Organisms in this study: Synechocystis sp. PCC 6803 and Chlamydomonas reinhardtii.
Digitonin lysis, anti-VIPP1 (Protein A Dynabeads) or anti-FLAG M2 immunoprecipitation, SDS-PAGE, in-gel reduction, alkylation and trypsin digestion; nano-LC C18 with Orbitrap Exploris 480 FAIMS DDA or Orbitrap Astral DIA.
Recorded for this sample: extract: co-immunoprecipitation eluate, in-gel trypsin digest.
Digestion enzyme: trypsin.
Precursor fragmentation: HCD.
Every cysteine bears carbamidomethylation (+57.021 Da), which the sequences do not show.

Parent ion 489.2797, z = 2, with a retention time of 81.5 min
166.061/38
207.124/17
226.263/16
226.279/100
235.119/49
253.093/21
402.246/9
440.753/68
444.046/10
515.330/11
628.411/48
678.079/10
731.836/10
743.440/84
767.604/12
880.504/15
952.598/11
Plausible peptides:
- PHDLLLNR - 0.99
PTMs: none
Chemical formula: C43H72N14O12
Explained intensity: 61%
Taxon: Chlamydomonas reinhardtii
Precursor neutral mass: 976.545 Da
Residues the ladder does not order: L6-R8
Assigned peaks:
166.061/38 = n/a
207.124/17 = a2
226.263/16 = n/a
226.279/100 = n/a
235.119/49 = b2
253.093/21 = int HD
402.246/9 = y3
440.753/68 = y7++
444.046/10 = n/a
515.330/11 = y4
628.411/48 = y5
678.079/10 = n/a
731.836/10 = n/a
743.440/84 = y6
767.604/12 = n/a
880.504/15 = y7
952.598/11 = n/a